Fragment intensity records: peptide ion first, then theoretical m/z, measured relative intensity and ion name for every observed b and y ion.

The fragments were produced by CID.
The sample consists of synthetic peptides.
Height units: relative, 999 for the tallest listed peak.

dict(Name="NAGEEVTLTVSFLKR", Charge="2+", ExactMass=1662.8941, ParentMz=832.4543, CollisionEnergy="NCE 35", Mz=[243.109,303.214,372.151,416.298,482.303,501.194,563.366,582.361,600.262,646.882,650.398,701.310,711.404,739.914,745.398,749.467,775.433,814.394,850.515,915.442,963.599,1014.510,1064.646,1101.542,1163.715,1248.611,1292.757,1361.695,1421.800,1478.821,1489.790], I=[15,14,53,55,10,59,101,48,83,60,274,149,103,170,89,225,182,999,373,62,239,40,494,12,178,20,102,21,35,24,32], assignment=["b3","y2","b4","y3","y8(2+)","b5","y4","y10(2+)","b6","y11(2+)","y5","b7","y12(2+)","y13(2+)","b14(2+)","y6","y14(2+)","b8","y7","b9","y8","b10","y9","b11","y10","b12","y11","b13","y12","y13","b14"])

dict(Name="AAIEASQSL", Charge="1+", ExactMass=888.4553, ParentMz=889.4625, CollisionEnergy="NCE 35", Mz=[256.166,347.193,385.208,434.225,456.245,505.262,543.277,634.304,671.336,747.388,758.368,818.425], I=[5,34,114,66,321,125,377,204,999,124,951,11], assignment=["b3","y3","b4","y4","b5","y5","b6","y6","b7","y7","b8","y8"])

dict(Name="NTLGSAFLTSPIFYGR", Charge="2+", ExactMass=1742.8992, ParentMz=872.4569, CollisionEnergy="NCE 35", Mz=[329.182,386.203,395.204,473.235,527.290,542.272,544.273,636.343,655.356,679.859,691.341,752.409,764.912,804.425,815.435,839.441,905.473,940.489,992.505,1053.573,1089.557,1200.641,1202.642,1271.678,1349.710,1358.710,1415.732,1512.773,1528.816,1569.795,1629.864], I=[24,19,94,24,67,150,49,3,38,4,77,705,164,144,31,999,195,875,121,557,9,550,71,144,64,79,193,98,18,18,1], assignment=["b3","b4","y3","b5","y9(2+)","y4","b6","y11(2+)","y5","y12(2+)","b7","y6","y14(2+)","b8","y15(2+)","y7","b9","y8","b10","y9","b11","y10","b12","y11","b13","y12","y13","b14","y14","b15","y15"])

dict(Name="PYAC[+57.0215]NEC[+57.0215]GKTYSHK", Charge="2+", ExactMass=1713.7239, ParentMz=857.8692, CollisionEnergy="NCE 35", Mz=[261.123,284.172,332.160,371.204,492.191,534.267,540.716,555.256,591.239,606.234,612.277,635.315,672.771,692.293,727.811,735.277,763.410,784.816,809.343,820.431,895.307,952.329,980.462,1080.424,1109.504,1181.471,1223.547,1344.535,1383.578,1431.567,1454.615,1568.626,1617.678], I=[84,26,103,115,74,112,6,4,11,30,28,458,35,157,779,244,101,999,235,272,61,20,323,322,166,64,256,215,235,198,128,59,23], assignment=["b2","y2","b3","y3","b4","y4","b9(2+)","y9(2+)","b10(2+)","b5","y10(2+)","y5","b11(2+)","y11(2+)","y12(2+)","b6","y6","b13(2+)","y13(2+)","y7","b7","b8","y8","b9","y9","b10","y10","b11","y11","b12","y12","b13","y13"])

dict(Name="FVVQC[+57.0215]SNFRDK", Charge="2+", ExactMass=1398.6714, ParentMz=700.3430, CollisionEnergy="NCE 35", Mz=[247.144,262.140,340.180,346.213,418.241,463.711,474.271,527.740,565.309,577.275,626.809,634.302,679.352,721.334,766.384,835.377,926.415,982.445,1054.474,1138.546,1153.542,1252.610,1253.573], I=[289,101,4,102,114,112,198,221,173,999,405,105,224,26,367,15,871,42,486,103,355,37,231], assignment=["b2","y2","y5(2+)","b3","y3","y7(2+)","b4","y8(2+)","y4","y9(2+)","y10(2+)","b5","y5","b6","y6","b7","y7","b8","y8","b9","y9","y10","b10"])

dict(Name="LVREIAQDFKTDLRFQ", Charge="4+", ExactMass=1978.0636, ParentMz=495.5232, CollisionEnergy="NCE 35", Mz=[147.076,185.134,213.160,249.655,282.169,294.145,303.171,306.197,339.682,341.716,352.194,369.261,390.206,390.536,405.745,433.223,434.579,450.246,454.253,456.902,463.259,472.921,498.303,510.616,527.788,536.793,537.611,563.330,585.301,589.644,600.840,611.388,611.672,622.667,649.330,678.357,682.425,684.849,708.878,741.391,765.420,779.405,805.912,810.483,843.470,907.500,917.005,925.510,1054.568,1072.579,1169.595], I=[6,89,43,13,5,21,8,74,3,134,5,38,38,38,135,217,8,53,75,156,126,29,17,8,301,6,3,155,618,999,21,260,260,372,641,29,194,397,34,11,1,45,3,10,3,4,1,3,1,10,1], assignment=["y1","b3(2+)","b2","b4(2+)","y4(2+)","y2","y7(3+)","b5(2+)","y5(2+)","b6(2+)","y8(3+)","b3","y6(2+)","y9(3+)","b7(2+)","y10(3+)","b11(3+)","y3","y7(2+)","y11(3+)","b8(2+)","b12(3+)","b4","b13(3+)","y8(2+)","b9(2+)","y13(3+)","y4","y9(2+)","y14(3+)","b10(2+)","b5","b15(3+)","y15(3+)","y10(2+)","y5","b6","y11(2+)","b12(2+)","y12(2+)","b13(2+)","y6","y13(2+)","b7","b14(2+)","y7","b15(2+)","b8","y8","b9","y9"])

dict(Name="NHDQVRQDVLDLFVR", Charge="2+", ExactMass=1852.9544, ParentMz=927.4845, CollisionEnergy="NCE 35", Mz=[274.187,367.136,421.256,431.263,439.715,488.777,495.195,497.228,534.340,546.763,594.263,603.305,649.367,660.818,680.391,717.360,744.420,750.364,762.451,790.894,801.934,840.429,861.519,870.463,878.423,976.546,993.450,1092.518,1104.605,1205.602,1260.706,1320.629,1359.774,1433.713,1487.833,1580.782,1602.860,1679.850], I=[10,16,31,6,4,11,19,15,859,18,35,14,45,144,17,69,775,46,54,78,170,45,511,75,52,138,391,52,74,44,14,999,5,37,10,18,1,113], assignment=["y2","b3","y3","y7(2+)","b7(2+)","y8(2+)","b4","b8(2+)","y4","b9(2+)","b5","b10(2+)","y5","b11(2+)","y11(2+)","b12(2+)","y12(2+)","b6","y6","b13(2+)","y13(2+)","b14(2+)","y7","y14(2+)","b7","y8","b8","b9","y9","b10","y10","b11","y11","b12","y12","b13","y13","b14"])